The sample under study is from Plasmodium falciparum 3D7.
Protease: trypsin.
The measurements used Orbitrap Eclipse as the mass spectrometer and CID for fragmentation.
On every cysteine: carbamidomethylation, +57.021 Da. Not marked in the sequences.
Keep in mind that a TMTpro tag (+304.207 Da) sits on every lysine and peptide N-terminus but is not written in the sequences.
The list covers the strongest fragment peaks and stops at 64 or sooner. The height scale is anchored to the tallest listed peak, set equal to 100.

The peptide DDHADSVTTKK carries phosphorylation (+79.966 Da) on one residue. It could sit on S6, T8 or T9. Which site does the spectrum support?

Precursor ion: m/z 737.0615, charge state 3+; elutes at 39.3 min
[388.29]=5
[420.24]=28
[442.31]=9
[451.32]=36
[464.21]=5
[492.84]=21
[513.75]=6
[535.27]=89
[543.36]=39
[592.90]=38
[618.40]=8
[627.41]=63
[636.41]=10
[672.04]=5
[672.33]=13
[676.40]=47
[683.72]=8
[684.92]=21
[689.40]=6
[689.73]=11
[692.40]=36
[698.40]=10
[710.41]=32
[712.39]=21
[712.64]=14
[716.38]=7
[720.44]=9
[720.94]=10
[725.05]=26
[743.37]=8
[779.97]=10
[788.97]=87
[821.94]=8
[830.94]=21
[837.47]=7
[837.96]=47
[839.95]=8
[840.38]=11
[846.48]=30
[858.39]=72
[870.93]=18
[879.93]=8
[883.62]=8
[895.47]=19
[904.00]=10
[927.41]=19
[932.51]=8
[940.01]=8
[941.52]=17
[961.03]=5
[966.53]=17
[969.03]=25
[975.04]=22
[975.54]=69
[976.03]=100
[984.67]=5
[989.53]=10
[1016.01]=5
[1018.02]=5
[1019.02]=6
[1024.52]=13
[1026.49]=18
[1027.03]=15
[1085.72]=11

It is on S6, making the peptide DDHADS(+79.97)VTTKK. Putting the modification on S6 matches y4^2 at 543.36, y5^2 at 592.90 and y4 at 1085.72; putting it on T8 does not. S6 accounts for y3^2 at 492.84, y4^2 at 543.36 and y5^2 at 592.90, which T9 cannot do.

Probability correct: 99%
Peak identities: b1 (420.24), y2^2 (442.31), y1 (451.32), b6-H3PO4^2 (464.21), y3^2 (492.84), b7-H3PO4^2 (513.75), b2 (535.27), y4^2 (543.36), y5^2 (592.90), y6-H3PO4^2 (627.41), b3 (672.33), y6^2 (676.40), y7-H3PO4^2 (684.92), y8-H3PO4^2 (720.44), y8-H3PO4^2 13C (720.94), b4 (743.37), y9-H3PO4^2 (788.97), b10-H3PO4^2 (830.94), y9^2 (837.96), b5-H2O (840.38), y10-H3PO4^2 (846.48), b5 (858.39), b10-H2O^2 (870.93), b10^2 (879.93), y2 (883.62), y10^2 (895.47), b6-H3PO4 (927.41), y3 (984.67), y4 (1085.72)